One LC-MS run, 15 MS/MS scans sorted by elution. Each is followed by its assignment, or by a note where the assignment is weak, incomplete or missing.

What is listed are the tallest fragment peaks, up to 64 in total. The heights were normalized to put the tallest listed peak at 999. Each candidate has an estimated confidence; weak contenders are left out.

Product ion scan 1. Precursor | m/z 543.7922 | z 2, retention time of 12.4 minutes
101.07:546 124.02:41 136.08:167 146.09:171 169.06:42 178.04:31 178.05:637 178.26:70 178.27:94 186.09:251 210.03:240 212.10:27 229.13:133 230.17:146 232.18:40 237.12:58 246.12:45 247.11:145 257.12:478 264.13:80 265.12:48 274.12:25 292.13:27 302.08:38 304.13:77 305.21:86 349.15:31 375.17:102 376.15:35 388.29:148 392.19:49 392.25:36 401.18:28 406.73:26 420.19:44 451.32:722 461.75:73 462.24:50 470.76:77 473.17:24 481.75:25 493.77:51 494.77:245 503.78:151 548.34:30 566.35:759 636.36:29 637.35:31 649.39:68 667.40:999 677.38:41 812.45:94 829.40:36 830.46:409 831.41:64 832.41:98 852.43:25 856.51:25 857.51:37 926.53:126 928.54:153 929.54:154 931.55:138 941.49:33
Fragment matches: 101.07 a2+; 136.08 immonium Y; 186.09 internal GQ; 229.13 a3+; 237.12 internal YT-CO; 247.11 internal YT-H2O; 257.12 b3+; 264.13 internal QY-CO; 265.12 internal YT; 292.13 internal QY; 305.21 whole tag; 349.15 internal GQY; 392.19 a4+; 406.73 y4-H2O++; 420.19 b4+; 451.32 y1+; 470.76 y5-H2O++; 548.34 y2-H2O+; 566.35 y2+; 649.39 y3-H2O+; 667.40 y3+; 812.45 y4-H2O+; 830.46 y4+; 941.49 y5-NH3+
Call: AGQYTDK(+304.21) 0.90
PTMs: a TMTpro tag on K7
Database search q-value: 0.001

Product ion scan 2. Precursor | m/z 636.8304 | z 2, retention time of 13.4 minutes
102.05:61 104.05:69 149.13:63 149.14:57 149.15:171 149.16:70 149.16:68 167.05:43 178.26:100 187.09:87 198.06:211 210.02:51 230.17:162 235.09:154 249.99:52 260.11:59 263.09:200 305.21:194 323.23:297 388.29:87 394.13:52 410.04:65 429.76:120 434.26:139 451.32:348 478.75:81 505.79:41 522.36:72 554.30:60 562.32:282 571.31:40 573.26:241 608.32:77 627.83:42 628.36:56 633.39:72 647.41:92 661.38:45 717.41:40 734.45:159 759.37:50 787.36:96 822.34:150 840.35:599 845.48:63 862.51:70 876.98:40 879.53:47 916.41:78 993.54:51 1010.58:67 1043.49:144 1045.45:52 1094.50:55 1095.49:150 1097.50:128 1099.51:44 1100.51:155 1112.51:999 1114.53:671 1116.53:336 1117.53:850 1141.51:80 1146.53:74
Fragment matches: 104.05 immonium M; 235.09 a2+; 263.09 b2+; 305.21 whole tag; 394.13 b3+; 451.32 y1+; 505.79 y6++; 571.31 y7++; 627.83 precursor-H2O++; 647.41 y3-NH3+; 734.45 y4-NH3+; 822.34 b7+; 879.53 y5+; 993.54 y6-NH3+; 1010.58 y6+
Call: MMMQSGRK(+304.21) 0.95
PTMs: a TMTpro tag on K8
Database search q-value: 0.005

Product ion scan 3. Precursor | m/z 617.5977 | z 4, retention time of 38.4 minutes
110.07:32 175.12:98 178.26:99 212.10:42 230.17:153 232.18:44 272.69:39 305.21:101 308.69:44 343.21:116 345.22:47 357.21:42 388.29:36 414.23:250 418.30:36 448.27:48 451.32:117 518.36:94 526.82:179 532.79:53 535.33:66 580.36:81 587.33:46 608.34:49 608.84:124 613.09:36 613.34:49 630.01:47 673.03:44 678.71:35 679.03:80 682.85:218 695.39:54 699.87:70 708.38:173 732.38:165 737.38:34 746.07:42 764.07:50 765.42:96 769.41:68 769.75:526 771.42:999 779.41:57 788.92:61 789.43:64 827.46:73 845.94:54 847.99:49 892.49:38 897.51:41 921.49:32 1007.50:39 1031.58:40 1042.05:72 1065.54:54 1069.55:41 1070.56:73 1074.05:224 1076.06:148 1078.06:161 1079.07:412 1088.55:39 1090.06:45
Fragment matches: 305.21 whole tag; 451.32 y1+; 526.82 b4++; 580.36 y2+; 613.09 precursor-H2O++++; 613.34 y8++; 630.01 b11+++; 673.03 b12+++; 678.71 y12+++; 695.39 y3+; 708.38 y9++; 765.42 b8++; 921.49 y5-NH3+
Call: (+304.21)-EK(+304.21)ADW(+3.99)SSLSRDEK(+304.21) 0.90
PTMs: a TMTpro tag on the N-terminus, a TMTpro tag on K2, oxidation to kynurenine on W5 and a TMTpro tag on K13
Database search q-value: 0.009

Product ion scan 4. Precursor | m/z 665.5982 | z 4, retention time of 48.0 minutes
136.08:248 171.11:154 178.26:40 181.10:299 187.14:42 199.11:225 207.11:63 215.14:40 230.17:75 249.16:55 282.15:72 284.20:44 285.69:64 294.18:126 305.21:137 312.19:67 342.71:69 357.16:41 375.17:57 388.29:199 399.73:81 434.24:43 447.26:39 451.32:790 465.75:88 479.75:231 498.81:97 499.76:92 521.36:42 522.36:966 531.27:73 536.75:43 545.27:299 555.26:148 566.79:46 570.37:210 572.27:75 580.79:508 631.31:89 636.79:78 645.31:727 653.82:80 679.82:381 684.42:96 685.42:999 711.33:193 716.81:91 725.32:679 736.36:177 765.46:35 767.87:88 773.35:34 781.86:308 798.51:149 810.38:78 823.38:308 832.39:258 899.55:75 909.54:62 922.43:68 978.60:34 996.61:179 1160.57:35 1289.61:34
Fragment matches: 136.08 immonium Y; 171.11 internal TP-CO; 181.10 internal TP-H2O; 187.14 internal LT-CO; 199.11 internal TP; 215.14 internal LT; 285.69 b2++; 294.18 internal LTP-H2O; 305.21 whole tag; 312.19 internal LTP; 342.71 b3++; 357.16 internal C(+57.02)LT-H2O; 375.17 internal C(+57.02)LT; 399.73 b4++; 451.32 y1+; 479.75 b5++; 498.81 y6++; 522.36 y2+; 536.75 b6-NH3++; 545.27 b6++; 555.26 b11+++; 570.37 b2+; 572.27 b7-NH3++; 580.79 b7++; 636.79 b8-NH3++; 645.31 b8++; 684.42 b3+; 685.42 y3+; 716.81 b9-NH3++; 725.32 b9++; 773.35 b10-NH3++; 781.86 b10++; 823.38 b11-H2O++; 832.39 b11++; 899.55 y5+; 922.43 b13-H2O++; 978.60 y6-H2O+; 996.61 y6+; 1160.57 b7+; 1289.61 b8+
Call: K(+304.21)HNNC(+57.02)MAEC(+57.02)LTPTIYAK(+304.21) 0.70 or (+304.21)-KHNNC(+57.02)MAEC(+57.02)LTPTIYAK(+304.21) 0.30
Too few site-determining ions to place the modification firmly.

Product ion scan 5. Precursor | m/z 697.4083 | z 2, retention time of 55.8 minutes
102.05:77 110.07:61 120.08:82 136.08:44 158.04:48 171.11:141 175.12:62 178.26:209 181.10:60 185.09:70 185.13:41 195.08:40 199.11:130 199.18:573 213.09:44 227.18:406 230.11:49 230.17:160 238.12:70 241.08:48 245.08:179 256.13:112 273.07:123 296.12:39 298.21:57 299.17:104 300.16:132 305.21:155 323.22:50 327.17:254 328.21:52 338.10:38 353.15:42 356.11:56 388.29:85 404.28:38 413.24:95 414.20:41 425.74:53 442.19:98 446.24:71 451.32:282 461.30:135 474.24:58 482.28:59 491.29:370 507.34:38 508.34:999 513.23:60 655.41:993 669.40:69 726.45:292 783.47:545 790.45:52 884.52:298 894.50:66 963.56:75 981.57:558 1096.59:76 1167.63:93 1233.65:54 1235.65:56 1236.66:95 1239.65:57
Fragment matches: 120.08 immonium F; 171.11 internal PT-CO; 181.10 internal PT-H2O; 185.09 internal DP-CO; 185.13 internal LA; 199.11 internal PT; 199.18 a2+; 213.09 internal DP; 227.18 b2+; 230.11 internal TGA; 238.12 internal PTG-H2O; 256.13 internal PTG; 298.21 b3+; 300.16 internal LAD; 305.21 whole tag; 327.17 internal PTGA; 413.24 b4+; 451.32 y1+; 474.24 internal PTGAF; 482.28 y7-H2O++; 491.29 y7++; 508.34 y2+; 655.41 y3+; 726.45 y4+; 783.47 y5+; 884.52 y6+; 963.56 y7-H2O+; 981.57 y7+; 1096.59 y8+; 1167.63 y9+
Call: LLADPTGAFGK(+304.21) 0.99
PTMs: a TMTpro tag on K11
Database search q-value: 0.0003

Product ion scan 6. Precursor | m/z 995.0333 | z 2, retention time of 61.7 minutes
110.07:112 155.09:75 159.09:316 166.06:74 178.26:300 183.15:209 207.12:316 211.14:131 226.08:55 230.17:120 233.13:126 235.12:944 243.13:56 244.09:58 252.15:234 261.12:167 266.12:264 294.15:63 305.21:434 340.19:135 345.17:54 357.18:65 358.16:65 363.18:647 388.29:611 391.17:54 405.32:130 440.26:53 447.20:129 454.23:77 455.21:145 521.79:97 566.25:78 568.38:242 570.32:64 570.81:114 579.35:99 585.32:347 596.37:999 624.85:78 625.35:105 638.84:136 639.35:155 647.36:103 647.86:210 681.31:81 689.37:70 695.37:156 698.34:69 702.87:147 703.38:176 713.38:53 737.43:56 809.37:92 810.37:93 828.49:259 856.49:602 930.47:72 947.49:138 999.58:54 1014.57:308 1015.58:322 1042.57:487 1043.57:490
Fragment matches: 110.07 immonium H; 159.09 immonium W; 305.21 whole tag; 340.19 internal PIE; 357.18 y3-H2O+; 358.16 y3-NH3+; 363.18 internal PHQ; 405.32 a1+; 447.20 internal PYW; 454.23 internal PIEN; 568.38 a2+; 570.32 b6++; 579.35 b2-NH3+; 585.32 y5+; 596.37 b2+; 638.84 b7++; 639.35 b7++ isotope; 681.31 internal PYWPH; 695.37 y6-H2O+; 702.87 b8++; 703.38 b8++ isotope; 713.38 y6+; 809.37 internal PYWPHQ; 810.37 internal PYWPHQ isotope; 828.49 a4+; 856.49 b4+; 930.47 y8-NH3+; 947.49 y8+; 1014.57 a5+; 1015.58 a5+ isotope; 1042.57 b5+; 1043.57 b5+ isotope
Call: K(+304.21)YPYWPHQPIENL 0.65 or (+304.21)-KYPYWPHQPIENL 0.10 or something unlisted 0.25
Too few site-determining ions to place the modification firmly.

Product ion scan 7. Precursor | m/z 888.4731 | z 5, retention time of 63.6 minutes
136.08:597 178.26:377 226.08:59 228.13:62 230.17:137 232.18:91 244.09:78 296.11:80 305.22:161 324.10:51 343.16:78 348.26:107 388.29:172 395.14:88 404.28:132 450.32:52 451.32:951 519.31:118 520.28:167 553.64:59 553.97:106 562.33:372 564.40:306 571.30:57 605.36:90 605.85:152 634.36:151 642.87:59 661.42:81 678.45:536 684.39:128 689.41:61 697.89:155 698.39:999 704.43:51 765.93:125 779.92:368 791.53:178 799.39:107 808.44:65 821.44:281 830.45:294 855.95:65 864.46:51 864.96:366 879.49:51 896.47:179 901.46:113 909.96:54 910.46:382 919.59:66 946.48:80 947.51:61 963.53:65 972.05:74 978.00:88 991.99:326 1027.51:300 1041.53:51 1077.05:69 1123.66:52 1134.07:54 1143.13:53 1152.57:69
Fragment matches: 136.08 immonium Y; 226.08 internal NE-H2O; 228.13 internal LN; 244.09 internal NE; 296.11 internal C(+57.02)Y-CO; 305.22 whole tag; 324.10 internal C(+57.02)Y; 343.16 internal VNE; 395.14 internal C(+57.02)YA; 404.28 b1+; 451.32 y1+; 519.31 b2+; 562.33 b5++; 564.40 y2+; 605.36 internal DK(+304.21)G; 605.85 b6++; 634.36 b7++; 661.42 y3-NH3+; 678.45 y3+; 698.39 b8++; 704.43 internal VGK(+304.21)D; 779.92 b9++; 791.53 y4+; 821.44 b10-H2O++; 830.45 b10++; 901.46 b11-H2O++; 910.46 b11++; 919.59 y5+; 963.53 y12-NH3++; 972.05 y12++; 991.99 b12++; 1027.51 b13++; 1077.05 b14++; 1123.66 b5+; 1134.07 b15++; 1143.13 y15++
Call: (+304.21)-VDK(+304.21)GDSGQYTC(+57.02)YAVNEVGK(+304.21)DSC(+57.02)TAQLNIK(+304.21) isolated at M+1 0.99
PTMs: a TMTpro tag on the N-terminus, a TMTpro tag on K3, carbamidomethylation on C11, a TMTpro tag on K19, carbamidomethylation on C22 and a TMTpro tag on K29
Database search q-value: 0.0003

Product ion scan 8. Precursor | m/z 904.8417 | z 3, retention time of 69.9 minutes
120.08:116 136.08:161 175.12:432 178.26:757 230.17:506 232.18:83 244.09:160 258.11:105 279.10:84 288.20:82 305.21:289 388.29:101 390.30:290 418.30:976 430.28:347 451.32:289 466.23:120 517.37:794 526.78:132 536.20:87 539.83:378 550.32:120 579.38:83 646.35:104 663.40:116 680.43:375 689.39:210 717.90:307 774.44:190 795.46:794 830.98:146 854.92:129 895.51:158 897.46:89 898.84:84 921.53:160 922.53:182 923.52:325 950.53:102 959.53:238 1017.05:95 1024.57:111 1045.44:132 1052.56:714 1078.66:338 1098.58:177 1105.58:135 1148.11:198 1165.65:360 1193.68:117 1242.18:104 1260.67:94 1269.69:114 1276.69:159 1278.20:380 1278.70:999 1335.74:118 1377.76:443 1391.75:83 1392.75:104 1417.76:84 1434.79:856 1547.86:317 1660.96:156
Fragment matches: 136.08 immonium Y; 175.12 y1+; 244.09 internal DQ; 258.11 internal QE; 279.10 internal YD; 288.20 y2+; 305.21 whole tag; 390.30 a1+; 418.30 b1+; 430.28 y4+; 517.37 b2+; 536.20 internal YDQE; 539.83 y7++; 646.35 y6+; 680.43 b3+; 689.39 y10++; 717.90 y11++; 774.44 y12++; 795.46 b4+; 830.98 y13++; 898.84 precursor-H2O+++; 923.52 b5+; 950.53 y15-H2O++; 959.53 y15++; 1017.05 y16++; 1024.57 a6+; 1052.56 b6+; 1078.66 y7+; 1098.58 y17++; 1148.11 y18++; 1165.65 b7+; 1193.68 y8+; 1269.69 b18++; 1335.74 b9+; 1377.76 y10+; 1417.76 y11-NH3+; 1434.79 y11+; 1547.86 y12+; 1660.96 y13+
Call: (+304.21)-LVYDQELLGPSDK(+304.21)SEAALR 0.99
PTMs: a TMTpro tag on the N-terminus and a TMTpro tag on K13
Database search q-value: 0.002
Termini: one end was not made by the enzyme

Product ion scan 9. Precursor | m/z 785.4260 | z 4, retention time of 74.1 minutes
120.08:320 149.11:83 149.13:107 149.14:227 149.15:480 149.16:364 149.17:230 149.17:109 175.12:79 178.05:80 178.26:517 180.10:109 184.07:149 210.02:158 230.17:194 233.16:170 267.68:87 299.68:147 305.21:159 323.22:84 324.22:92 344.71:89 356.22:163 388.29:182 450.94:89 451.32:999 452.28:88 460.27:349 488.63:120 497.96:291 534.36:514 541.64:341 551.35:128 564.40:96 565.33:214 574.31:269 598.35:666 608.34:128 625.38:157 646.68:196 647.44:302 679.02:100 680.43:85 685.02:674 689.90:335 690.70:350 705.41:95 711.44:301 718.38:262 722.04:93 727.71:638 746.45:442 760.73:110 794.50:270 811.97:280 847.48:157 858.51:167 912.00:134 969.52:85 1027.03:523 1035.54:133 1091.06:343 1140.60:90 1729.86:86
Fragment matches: 120.08 immonium F; 267.68 y2-CH4SO++; 299.68 y2++; 305.21 whole tag; 324.22 y3-CH4SO++; 344.71 b3++; 356.22 y3++; 451.32 y1+; 452.28 b1+; 460.27 b6+++; 497.96 b7+++; 534.36 y2-CH4SO+; 541.64 b8+++; 551.35 b2+; 565.33 b9+++; 598.35 y2+; 608.34 b10+++; 625.38 b5++; 646.68 b11+++; 647.44 y3-CH4SO+; 685.02 b12+++; 689.90 b6++; 711.44 y3+; 727.71 b13+++; 746.45 b7++; 760.73 b14+++; 794.50 y4-CH4SO+; 811.97 b8++; 847.48 b9++; 858.51 y4+; 912.00 b10++; 969.52 b11++; 1027.03 b12++; 1091.06 b13++; 1140.60 b14++
Call: (+304.21)-FVHEK(+304.21)EIMAEDDQVFLM(+15.99)K(+304.21) isolated at M+1 0.99
PTMs: a TMTpro tag on the N-terminus, a TMTpro tag on K5, oxidation on M17 and a TMTpro tag on K18
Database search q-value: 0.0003

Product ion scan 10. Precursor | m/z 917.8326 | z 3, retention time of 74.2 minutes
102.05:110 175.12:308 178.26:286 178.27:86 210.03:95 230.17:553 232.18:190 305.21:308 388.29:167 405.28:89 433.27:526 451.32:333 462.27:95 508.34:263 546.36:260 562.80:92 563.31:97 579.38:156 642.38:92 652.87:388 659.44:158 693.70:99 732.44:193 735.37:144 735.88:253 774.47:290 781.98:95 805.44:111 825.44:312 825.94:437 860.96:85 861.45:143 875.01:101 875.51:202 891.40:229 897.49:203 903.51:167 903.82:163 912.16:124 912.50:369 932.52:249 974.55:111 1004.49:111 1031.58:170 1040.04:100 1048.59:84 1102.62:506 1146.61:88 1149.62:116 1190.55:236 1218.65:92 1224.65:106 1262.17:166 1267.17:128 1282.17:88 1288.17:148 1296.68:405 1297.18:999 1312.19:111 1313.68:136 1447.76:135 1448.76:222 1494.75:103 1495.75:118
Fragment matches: 102.05 immonium E; 175.12 y1+; 305.21 whole tag; 462.27 y4+; 652.87 b6++; 825.44 b9++; 825.94 b9++ isotope; 860.96 b10++; 912.16 precursor-NH3+++; 912.50 precursor-NH3+++ isotope; 932.52 y9+; 1031.58 y10+; 1102.62 y11+; 1447.76 y14+; 1448.76 y14+ isotope
Call: (+304.21)-K(+304.21)TESIDVMDAVGSNIVVSTR with a sodium ion in place of a proton (+21.982 Da) (unlocalised) 0.40 or something unlisted 0.60

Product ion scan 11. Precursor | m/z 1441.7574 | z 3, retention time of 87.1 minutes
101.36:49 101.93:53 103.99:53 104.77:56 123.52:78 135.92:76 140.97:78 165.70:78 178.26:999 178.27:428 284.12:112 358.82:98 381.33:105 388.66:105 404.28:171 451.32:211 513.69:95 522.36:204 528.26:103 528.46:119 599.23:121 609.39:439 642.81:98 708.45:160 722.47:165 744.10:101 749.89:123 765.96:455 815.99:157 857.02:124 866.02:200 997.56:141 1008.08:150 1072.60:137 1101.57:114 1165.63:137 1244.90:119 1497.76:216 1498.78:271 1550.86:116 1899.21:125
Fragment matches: 284.12 internal PAD; 404.28 b1+; 451.32 y1+; 522.36 y2+; 599.23 internal PADEAD; 609.39 y3+; 708.45 b7++; 722.47 y4+; 765.96 b8++; 857.02 b10-H2O++; 866.02 b10++; 1497.76 y11+
Call: (+304.21)-VHK(+304.21)LTIDDVTPADEADYSFVPEGFAC(+57.02)NLSAK(+304.21) isolated at M+1 0.90
PTMs: a TMTpro tag on the N-terminus, a TMTpro tag on K3, carbamidomethylation on C26 and a TMTpro tag on K31
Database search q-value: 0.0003

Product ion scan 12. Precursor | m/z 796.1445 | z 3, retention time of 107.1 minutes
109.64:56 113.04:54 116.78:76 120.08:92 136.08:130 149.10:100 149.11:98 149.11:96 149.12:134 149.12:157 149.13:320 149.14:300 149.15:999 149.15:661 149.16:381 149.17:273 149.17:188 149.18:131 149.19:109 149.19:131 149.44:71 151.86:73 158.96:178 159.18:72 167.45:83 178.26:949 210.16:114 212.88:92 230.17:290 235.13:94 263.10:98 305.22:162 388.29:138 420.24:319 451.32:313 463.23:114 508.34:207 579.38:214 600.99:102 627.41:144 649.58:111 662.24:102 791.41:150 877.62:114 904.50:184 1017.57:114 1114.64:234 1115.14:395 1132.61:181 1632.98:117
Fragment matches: 305.22 whole tag; 420.24 b1+; 451.32 y1+; 508.34 y2+; 579.38 y3+; 627.41 y6++; 791.41 b4+; 904.50 b5+; 1017.57 b6+; 1132.61 b7+
Call: (+304.21)-DIEEIIDELK(+304.21)AGK(+304.21) isolated at M+1 0.99
PTMs: a TMTpro tag on the N-terminus, a TMTpro tag on K10 and a TMTpro tag on K13
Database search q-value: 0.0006

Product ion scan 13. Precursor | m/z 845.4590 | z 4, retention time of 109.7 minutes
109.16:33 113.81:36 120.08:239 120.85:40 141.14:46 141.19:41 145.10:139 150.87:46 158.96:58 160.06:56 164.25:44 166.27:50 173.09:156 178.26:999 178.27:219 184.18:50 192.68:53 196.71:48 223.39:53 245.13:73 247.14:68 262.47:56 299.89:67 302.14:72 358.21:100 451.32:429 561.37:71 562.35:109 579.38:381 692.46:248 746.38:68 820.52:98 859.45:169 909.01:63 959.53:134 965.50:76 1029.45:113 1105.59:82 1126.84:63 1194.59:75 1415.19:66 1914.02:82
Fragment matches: 120.08 immonium F; 145.10 a2+; 173.09 b2+; 245.13 internal PF; 247.14 internal VF; 302.14 b3+; 358.21 internal PFI; 451.32 y1+; 561.37 y2-H2O+; 562.35 y2-NH3+; 579.38 y2+; 692.46 y3+; 746.38 b7+; 820.52 y4+; 859.45 b8+; 1105.59 b10+
Call: TAELSPFIVFIAPTDQGTQTEALQQLQK(+304.21) 0.90
PTMs: a TMTpro tag on K28
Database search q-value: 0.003

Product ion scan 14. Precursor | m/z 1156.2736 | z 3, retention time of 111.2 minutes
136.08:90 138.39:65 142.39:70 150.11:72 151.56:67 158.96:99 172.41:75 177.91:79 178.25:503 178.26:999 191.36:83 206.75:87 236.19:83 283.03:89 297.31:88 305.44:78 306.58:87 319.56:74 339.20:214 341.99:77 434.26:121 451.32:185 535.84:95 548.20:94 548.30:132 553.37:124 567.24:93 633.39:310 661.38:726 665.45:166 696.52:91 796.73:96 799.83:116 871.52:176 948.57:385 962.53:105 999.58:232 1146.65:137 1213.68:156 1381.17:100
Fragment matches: 136.08 immonium Y; 339.20 internal PLQ; 434.26 b1+; 451.32 y1+; 548.30 b2+; 633.39 a3+; 661.38 b3+; 665.45 y3+; 871.52 b5+; 948.57 y6+; 999.58 b6+; 1146.65 b7+
Call: (+304.21)-ENIPLQFSEDC(+57.02)LYLN(+0.98)IYTPADLTK(+304.21) 0.60 or (+304.21)-ENIPLQFSEDC(+57.02)LYLNIYTPADLTK(+304.21) isolated at M+1 0.30
Either deamidation, or the instrument picked a heavier isotope.

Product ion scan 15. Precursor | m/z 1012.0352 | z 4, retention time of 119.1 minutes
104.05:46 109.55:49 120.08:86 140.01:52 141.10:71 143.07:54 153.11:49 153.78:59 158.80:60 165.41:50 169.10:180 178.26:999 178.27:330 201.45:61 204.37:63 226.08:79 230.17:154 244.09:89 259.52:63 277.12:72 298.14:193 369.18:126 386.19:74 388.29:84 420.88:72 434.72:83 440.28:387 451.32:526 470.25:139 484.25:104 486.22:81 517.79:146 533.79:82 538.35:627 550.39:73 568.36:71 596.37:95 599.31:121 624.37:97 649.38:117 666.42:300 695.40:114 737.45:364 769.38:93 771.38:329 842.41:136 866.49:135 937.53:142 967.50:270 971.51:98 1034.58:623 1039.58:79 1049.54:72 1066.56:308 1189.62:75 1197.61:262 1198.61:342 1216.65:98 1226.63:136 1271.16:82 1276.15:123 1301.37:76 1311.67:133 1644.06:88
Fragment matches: 104.05 immonium M; 120.08 immonium F; 298.14 internal PAE; 369.18 internal PAEA; 451.32 y1+; 486.22 internal LENE; 517.79 y7++; 538.35 y2+; 649.38 y3-NH3+; 666.42 y3+; 737.45 y4+; 866.49 y5+; 937.53 y6+; 1034.58 y7+; 1226.63 b19++; 1276.15 b20++; 1311.67 b21++
Call: (+304.21)-SAIRDNN(+0.98)PVVMLENELMYGVAFELPAEAQSK(+304.21) 0.30 or (+304.21)-SAIRDNNPVVMLEN(+0.98)ELMYGVAFELPAEAQSK(+304.21) 0.25 or (+304.21)-SAIRDN(+0.98)NPVVMLENELMYGVAFELPAEAQSK(+304.21) 0.25 or (+304.21)-SAIRDNNPVVMLENELMYGVAFELPAEAQSK(+304.21) isolated at M+1 0.05
Either deamidation, or the instrument picked a heavier isotope.

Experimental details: The material is from Mus musculus. Sample details: material: heart. Digested with trypsin. These are HCD spectra acquired on Orbitrap Fusion Lumos.